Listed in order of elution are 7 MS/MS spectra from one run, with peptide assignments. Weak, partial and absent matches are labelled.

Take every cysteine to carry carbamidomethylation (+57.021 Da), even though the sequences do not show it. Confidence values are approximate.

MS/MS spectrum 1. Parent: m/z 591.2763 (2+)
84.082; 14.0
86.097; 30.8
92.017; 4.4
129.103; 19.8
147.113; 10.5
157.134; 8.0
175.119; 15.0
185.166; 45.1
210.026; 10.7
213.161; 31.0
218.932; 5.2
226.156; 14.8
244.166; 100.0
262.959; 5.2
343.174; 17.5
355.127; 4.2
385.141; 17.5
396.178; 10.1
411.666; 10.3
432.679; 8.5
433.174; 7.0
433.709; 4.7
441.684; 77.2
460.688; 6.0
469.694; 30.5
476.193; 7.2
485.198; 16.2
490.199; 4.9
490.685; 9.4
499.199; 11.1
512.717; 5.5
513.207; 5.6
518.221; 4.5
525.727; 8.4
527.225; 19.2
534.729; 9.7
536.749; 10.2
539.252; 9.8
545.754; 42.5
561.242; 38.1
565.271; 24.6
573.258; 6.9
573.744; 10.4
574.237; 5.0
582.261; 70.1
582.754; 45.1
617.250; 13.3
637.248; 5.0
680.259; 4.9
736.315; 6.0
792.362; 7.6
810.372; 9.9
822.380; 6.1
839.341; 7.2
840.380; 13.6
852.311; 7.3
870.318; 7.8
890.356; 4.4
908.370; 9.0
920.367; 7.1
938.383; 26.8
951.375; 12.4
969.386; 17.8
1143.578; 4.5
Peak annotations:
imm. K-NH3: 84.082
imm. L/I: 86.097
y1-H2O: 129.103
y1: 147.113
a2: 185.166
b2: 213.161
y2-H2O: 226.156
y2: 244.166
y9-H2O 2+: 476.193
y9 2+: 485.198
y10-H2O 2+: 525.727
y10 2+: 534.729
parent-H2O 2+: 582.261
parent-NH3 2+: 582.754
b6: 637.248
y6-H2O: 680.259
b7: 736.315
y8-H2O: 852.311
y8: 870.318
b9-H2O: 920.367
b9: 938.383
y9-H2O: 951.375
y9: 969.386
What it could be:
  LVVGDDVSDPK with a potassium ion in place of a proton (+37.956 Da); the site is not settled - probable, 90%

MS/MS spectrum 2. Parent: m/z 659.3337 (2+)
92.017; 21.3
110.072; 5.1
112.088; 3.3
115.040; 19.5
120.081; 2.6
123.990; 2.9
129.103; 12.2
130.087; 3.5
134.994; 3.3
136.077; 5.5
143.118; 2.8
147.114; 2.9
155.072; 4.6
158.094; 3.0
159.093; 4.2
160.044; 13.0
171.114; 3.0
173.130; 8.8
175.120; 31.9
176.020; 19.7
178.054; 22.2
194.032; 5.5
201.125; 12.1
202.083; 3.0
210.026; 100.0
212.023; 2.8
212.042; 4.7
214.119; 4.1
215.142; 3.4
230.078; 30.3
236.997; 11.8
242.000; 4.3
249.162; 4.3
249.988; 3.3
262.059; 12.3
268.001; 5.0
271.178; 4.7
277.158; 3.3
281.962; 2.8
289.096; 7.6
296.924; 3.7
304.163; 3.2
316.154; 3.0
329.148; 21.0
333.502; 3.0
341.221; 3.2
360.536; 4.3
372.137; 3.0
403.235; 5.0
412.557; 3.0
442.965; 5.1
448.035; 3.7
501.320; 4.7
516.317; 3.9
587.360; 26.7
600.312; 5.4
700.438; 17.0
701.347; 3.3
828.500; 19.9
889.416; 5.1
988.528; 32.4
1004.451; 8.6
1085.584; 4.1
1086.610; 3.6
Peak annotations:
imm. R-NH3: 112.088
y1-NH3: 158.094
y1: 175.120
a2: 202.083
b2: 230.078
y2: 304.163
b3: 329.148
y3: 403.235
y4: 516.317
y5: 587.360
y6: 700.438
y7: 828.500
y8: 988.528
What it could be:
  NDVCQIALVER isolated at M+1 - confident, 99%
Modifications: only the fixed ones

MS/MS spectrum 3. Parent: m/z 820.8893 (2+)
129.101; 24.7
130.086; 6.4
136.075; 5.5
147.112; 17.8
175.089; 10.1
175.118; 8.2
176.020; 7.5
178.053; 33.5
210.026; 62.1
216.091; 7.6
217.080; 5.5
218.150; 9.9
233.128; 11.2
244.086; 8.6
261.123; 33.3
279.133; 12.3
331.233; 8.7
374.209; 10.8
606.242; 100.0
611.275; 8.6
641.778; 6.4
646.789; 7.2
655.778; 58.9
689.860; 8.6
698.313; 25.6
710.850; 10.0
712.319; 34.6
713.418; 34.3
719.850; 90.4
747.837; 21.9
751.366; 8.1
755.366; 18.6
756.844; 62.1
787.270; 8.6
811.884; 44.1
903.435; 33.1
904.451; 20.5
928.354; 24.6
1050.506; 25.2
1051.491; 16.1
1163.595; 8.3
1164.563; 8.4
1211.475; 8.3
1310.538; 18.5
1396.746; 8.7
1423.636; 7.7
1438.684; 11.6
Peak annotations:
y1-H2O: 129.101
y1-NH3: 130.086
imm. Y: 136.075
y1: 147.112
a2: 175.089
y2: 218.150
y3: 331.233
y13-H2O 2+: 710.850
y7: 713.418
y13 2+: 719.850
y14 2+: 755.366
parent-H2O 2+: 811.884
b8: 928.354
b11: 1211.475
b12: 1310.538
b13: 1423.636
y13: 1438.684
What it could be:
  MAPYNEAIPADVIAK plus a calcium ion in place of two protons (+37.947 Da), site not determined - probable, 90%

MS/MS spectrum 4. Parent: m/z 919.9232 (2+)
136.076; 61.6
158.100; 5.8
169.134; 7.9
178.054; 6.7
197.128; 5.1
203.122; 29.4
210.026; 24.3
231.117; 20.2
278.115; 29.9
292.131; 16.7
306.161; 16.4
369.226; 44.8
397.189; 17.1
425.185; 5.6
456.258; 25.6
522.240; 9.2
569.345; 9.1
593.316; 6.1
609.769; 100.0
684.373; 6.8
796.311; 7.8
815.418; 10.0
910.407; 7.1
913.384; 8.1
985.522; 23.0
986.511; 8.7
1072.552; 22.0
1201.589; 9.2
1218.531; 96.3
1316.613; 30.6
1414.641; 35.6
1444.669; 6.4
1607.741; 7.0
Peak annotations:
imm. Y: 136.076
a2: 203.122
b2: 231.117
int. YQ: 292.131
y3: 369.226
y4: 456.258
b4: 522.240
y5: 569.345
y6: 684.373
y7: 815.418
parent-H2O 2+: 910.407
y9: 985.522
y10: 1072.552
y11: 1201.589
y12: 1316.613
y13: 1444.669
y14: 1607.741
What it could be:
  MVYQDESGLMDLSPPR isolated at M+1 - probable, 90%
Modifications: none

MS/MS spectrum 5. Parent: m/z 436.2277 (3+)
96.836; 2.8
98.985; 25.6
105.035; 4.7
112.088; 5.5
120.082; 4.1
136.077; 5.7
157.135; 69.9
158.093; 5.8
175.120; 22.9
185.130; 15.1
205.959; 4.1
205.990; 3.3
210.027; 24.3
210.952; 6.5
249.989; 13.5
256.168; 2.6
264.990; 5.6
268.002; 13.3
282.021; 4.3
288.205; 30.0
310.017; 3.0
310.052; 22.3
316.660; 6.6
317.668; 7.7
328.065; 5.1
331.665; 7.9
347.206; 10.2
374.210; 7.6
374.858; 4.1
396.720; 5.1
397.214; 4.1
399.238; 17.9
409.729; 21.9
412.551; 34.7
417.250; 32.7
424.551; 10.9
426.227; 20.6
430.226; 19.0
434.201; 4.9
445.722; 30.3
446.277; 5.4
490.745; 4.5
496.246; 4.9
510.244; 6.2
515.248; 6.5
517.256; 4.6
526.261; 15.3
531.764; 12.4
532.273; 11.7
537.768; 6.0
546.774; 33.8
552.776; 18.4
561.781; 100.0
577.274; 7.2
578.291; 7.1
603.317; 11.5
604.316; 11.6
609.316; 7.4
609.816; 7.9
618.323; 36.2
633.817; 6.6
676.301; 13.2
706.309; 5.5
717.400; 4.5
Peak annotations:
imm. R-NH3: 112.088
a2: 157.135
y1-NH3: 158.093
y1: 175.120
b2: 185.130
b3: 256.168
y2: 288.205
y10 3+: 374.858
y3-H2O: 399.238
y11 3+: 412.551
y3: 417.250
parent-H2O 3+: 430.226
y7 2+: 434.201
y8 2+: 490.745
y9-H2O 2+: 517.256
y9 2+: 526.261
y10-H2O 2+: 552.776
y10 2+: 561.781
y11-H2O 2+: 609.316
y11-H2O 2+ iso1: 609.816
y11 2+: 618.323
What it could be:
  ALAALPSLDELR + a calcium ion in place of two protons (+37.947 Da) (site open) - probable, 90%

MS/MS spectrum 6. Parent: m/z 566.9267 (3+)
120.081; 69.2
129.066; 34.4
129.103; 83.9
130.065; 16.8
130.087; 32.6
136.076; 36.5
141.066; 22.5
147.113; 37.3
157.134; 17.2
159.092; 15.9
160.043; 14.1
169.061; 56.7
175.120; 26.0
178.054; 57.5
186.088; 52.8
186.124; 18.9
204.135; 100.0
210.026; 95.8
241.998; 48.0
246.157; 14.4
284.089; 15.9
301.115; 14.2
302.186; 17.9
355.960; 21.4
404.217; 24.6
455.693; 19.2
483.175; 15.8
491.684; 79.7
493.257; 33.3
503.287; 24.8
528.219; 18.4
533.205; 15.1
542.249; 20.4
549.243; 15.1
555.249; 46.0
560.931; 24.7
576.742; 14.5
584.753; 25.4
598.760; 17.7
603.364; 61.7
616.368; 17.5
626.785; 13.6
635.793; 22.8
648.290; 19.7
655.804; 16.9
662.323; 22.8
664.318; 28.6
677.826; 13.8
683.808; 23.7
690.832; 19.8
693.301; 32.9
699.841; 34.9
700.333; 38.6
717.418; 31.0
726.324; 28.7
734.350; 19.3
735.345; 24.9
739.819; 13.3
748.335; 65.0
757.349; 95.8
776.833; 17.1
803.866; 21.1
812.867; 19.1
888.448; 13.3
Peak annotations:
y1-H2O: 129.103
y1-NH3: 130.087
y1: 147.113
imm. W: 159.092
b2-NH3: 169.061
b2: 186.088
y2-H2O: 186.124
y2: 204.135
b3-NH3: 284.089
b3: 301.115
y4: 404.217
y5: 503.287
parent-H2O 3+: 560.931
y6: 616.368
y12-NH3 2+: 655.804
y12 2+: 664.318
y13-H2O 2+: 690.832
y13 2+: 699.841
y7: 717.418
y14 2+: 757.349
y15-NH3 2+: 812.867
What it could be:
  GQDAGTIWDTIVAEGK + a calcium ion in place of two protons (+37.947 Da) (site open) - probable, 90%

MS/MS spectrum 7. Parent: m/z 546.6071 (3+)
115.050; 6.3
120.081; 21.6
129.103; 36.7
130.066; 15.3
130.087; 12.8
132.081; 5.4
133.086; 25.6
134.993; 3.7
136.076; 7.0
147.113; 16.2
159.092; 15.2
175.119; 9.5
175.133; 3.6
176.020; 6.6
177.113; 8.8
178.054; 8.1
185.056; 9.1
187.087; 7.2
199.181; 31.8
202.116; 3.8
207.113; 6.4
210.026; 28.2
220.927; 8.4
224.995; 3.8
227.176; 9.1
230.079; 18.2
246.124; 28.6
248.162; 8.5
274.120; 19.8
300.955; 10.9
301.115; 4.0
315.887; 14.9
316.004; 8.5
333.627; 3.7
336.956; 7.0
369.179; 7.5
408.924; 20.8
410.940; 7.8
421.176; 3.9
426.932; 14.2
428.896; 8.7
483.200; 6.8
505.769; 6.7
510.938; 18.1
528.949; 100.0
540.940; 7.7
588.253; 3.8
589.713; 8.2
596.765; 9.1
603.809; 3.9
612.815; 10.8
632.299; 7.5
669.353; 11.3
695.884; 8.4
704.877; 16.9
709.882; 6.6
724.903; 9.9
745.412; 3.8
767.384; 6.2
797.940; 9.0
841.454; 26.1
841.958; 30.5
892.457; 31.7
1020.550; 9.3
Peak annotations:
y1-H2O: 129.103
y1-NH3: 130.087
y1: 147.113
b2: 230.079
y2: 248.162
b3: 301.115
y9 2+: 505.769
parent-NH3 3+: 540.940
y11-H2O 2+: 603.809
y11 2+: 612.815
y12 2+: 669.353
y13 2+: 704.877
What it could be:
  DNAIVDALDLNVVTK, carrying a calcium ion in place of two protons (+37.947 Da) at an undetermined site - possible, 40%

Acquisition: Digestion protease: trypsin. Acquired on Q Exactive.